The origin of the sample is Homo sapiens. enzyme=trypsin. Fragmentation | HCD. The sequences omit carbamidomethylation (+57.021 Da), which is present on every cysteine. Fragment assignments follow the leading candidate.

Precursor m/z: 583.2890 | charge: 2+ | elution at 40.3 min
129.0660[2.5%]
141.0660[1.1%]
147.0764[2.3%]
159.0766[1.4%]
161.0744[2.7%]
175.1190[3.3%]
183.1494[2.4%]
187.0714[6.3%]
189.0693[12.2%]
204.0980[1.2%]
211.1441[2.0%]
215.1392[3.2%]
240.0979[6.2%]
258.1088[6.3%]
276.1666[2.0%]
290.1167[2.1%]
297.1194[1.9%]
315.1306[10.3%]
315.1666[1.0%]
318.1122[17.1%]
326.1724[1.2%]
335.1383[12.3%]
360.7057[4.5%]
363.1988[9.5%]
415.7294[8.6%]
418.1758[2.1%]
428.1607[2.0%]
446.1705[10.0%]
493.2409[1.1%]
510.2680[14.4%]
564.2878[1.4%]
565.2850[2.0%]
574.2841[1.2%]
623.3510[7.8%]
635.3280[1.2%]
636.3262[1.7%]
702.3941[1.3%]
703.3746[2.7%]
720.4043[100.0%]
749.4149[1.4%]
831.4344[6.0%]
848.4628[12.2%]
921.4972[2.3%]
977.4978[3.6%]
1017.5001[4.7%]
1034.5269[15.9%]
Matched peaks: 175.1190 -> y1, 276.1666 -> y2, 363.1988 -> y3, 510.2680 -> y4, 623.3510 -> y5, 720.4043 -> y6, 360.7057 -> y6^2+, 848.4628 -> y7, 977.4978 -> y8, 1034.5269 -> y9, 189.0693 -> b2, 318.1122 -> b3, 446.1705 -> b4, 493.2409 -> y4-17, 702.3941 -> y6-18, 703.3746 -> y6-17, 831.4344 -> y7-17, 415.7294 -> y7-18^2+, 1017.5001 -> y9-17, 428.1607 -> b4-18, 161.0744 -> a2, 290.1167 -> a3, 418.1758 -> a4, 574.2841 -> prec-18^2+, 159.0766 -> internal-GE-28, 183.1494 -> internal-PI-28, 187.0714 -> internal-GE, 211.1441 -> internal-PI, 240.0979 -> internal-EQ-18, 258.1088 -> internal-EQ, 297.1194 -> internal-GEQ-18, 315.1306 -> internal-GEQ
Sequences that fit:
  MGEQPIFSTR (confidence 99%)
Modifications: none | Theoretical neutral mass: 1164.5597 Da | Precursor mass error: +3.2 ppm | Share of listed intensity explained: 89% | Bonds covered: 9 of 9 | Species: Homo sapiens | Order taken from the database: none